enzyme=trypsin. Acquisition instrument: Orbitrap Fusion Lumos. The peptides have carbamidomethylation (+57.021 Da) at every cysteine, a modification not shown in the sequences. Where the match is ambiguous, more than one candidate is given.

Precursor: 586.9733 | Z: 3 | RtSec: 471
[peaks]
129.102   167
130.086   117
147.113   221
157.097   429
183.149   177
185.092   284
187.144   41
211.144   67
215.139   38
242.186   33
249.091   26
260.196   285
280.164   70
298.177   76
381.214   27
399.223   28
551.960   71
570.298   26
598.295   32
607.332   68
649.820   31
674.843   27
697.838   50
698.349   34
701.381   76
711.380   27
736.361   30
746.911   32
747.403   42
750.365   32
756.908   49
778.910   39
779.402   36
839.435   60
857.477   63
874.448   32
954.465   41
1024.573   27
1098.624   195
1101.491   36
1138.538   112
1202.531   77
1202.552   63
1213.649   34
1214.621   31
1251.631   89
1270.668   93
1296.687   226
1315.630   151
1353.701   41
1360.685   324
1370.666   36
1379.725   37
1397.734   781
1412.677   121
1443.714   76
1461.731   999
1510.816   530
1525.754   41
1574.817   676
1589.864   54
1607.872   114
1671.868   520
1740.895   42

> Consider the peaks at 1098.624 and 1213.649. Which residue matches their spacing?
The residue matching the gap of 115.025 is aspartate (D), residue mass 115.027.

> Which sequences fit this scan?
SPLTM[Oxidation]DQIRPNTELK
Assignment confidence: 0.99

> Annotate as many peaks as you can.
* 129.102 = y1-H2O
* 130.086 = y1-NH3
* 147.113 = y1
* 157.097 = a2
* 183.149 = int. PL-CO
* 185.092 = b2
* 187.144 = int. LT-CO
* 211.144 = int. PL
* 215.139 = int. LT
* 242.186 = y2-H2O
* 249.091 = int. TM[Oxidation]
* 260.196 = y2
* 280.164 = b3-H2O
* 298.177 = b3
* 381.214 = b4-H2O
* 399.223 = b4
* 607.332 = y10(2+)
* 701.381 = y6
* 750.365 = b13(2+)
* 778.910 = y13-H2O(2+)
* 779.402 = y13-NH3(2+)
* 857.477 = y7
* 1098.624 = y9
* 1213.649 = y10
* 1296.687 = y11-CH4SO
* 1360.685 = y11
* 1370.666 = b12
* 1397.734 = y12-CH4SO
* 1443.714 = y12-H2O
* 1461.731 = y12
* 1510.816 = y13-CH4SO
* 1574.817 = y13
* 1607.872 = y14-CH4SO
* 1671.868 = y14

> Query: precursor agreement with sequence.
Error -0.1 ppm vs. calculated m/z 586.9733.

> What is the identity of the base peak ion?
The identity of the m/z 1461.731 peak is y12: the last 12 residues (TMDQIRPNTELK), charge 1+.